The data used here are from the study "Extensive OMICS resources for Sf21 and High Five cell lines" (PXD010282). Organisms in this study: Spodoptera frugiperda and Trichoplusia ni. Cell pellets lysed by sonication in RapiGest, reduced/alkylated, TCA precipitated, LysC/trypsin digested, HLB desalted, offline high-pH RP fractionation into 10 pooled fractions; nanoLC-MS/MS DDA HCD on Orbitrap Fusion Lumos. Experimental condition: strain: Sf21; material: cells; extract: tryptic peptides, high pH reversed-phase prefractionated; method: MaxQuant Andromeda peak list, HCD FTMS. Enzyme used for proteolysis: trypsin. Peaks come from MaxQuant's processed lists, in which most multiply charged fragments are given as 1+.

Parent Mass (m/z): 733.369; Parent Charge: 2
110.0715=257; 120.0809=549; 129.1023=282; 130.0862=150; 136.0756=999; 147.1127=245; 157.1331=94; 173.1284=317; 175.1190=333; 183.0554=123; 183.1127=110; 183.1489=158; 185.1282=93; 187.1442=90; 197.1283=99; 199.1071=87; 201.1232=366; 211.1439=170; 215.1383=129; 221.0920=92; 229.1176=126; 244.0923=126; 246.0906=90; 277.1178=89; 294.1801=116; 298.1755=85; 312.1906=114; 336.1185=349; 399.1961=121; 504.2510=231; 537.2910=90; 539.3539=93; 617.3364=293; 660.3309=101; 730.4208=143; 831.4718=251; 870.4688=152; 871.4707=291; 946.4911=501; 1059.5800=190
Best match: YGDALDTLLSNAGR
P(correct): 0.99
Other possibilities: none close
Modifications: none; Theoretical neutral mass: 1464.7209 Da; Residues whose order the peaks leave open: Y1-G2, S10-G13
Interpreted peaks: 136.0756 is imm Y, 946.4911 is y9, 201.1232 is LS internal, 336.1185 is b3, 175.1190 is y1, 173.1284 is LS-CO internal, 617.3364 is y6, 831.4718 is y8, 504.2510 is y5, 1059.5800 is y10, 730.4208 is y7, 215.1383 is TL internal, 229.1176 is LD internal, 244.0923 is GDA internal, 183.1127 is LS-H2O internal, 197.1283 is TL-H2O internal, 157.1331 is AL-CO internal, 185.1282 is AL internal, 221.0920 is b2, 187.1442 is TL-CO internal